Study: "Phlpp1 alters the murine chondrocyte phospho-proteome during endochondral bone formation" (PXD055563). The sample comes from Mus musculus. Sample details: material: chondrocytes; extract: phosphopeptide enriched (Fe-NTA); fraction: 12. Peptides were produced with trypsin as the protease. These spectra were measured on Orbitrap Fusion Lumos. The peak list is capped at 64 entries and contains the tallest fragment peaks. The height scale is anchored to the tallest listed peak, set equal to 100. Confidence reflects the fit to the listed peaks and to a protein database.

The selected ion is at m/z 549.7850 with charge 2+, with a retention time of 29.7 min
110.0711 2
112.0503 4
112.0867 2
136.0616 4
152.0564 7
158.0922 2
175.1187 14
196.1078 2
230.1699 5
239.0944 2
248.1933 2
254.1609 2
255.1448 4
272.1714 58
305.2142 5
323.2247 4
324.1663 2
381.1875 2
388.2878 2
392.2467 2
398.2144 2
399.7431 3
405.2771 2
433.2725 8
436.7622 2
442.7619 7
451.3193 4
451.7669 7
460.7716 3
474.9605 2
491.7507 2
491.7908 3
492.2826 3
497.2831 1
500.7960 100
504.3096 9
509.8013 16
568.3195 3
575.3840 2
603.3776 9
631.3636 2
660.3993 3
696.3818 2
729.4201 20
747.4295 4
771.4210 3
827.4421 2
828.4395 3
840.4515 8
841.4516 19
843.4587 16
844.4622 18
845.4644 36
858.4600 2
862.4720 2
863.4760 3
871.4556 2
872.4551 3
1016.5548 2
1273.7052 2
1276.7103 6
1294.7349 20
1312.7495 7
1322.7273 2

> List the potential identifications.
[TMTpro]-QAVGS[Phospho]PR 0.99

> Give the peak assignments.
112.0867  immonium R-17
158.0922  y1-17
175.1187  y1
254.1609  y2-18
255.1448  y2-17
272.1714  y2
305.2142  whole tag
398.2144  y4-98
405.2771  a1
433.2725  b1
497.2831  y5-98
500.7960  parent-98^2+
504.3096  b2
568.3195  y6-98
575.3840  a3
603.3776  b3
660.3993  b4
729.4201  b5-98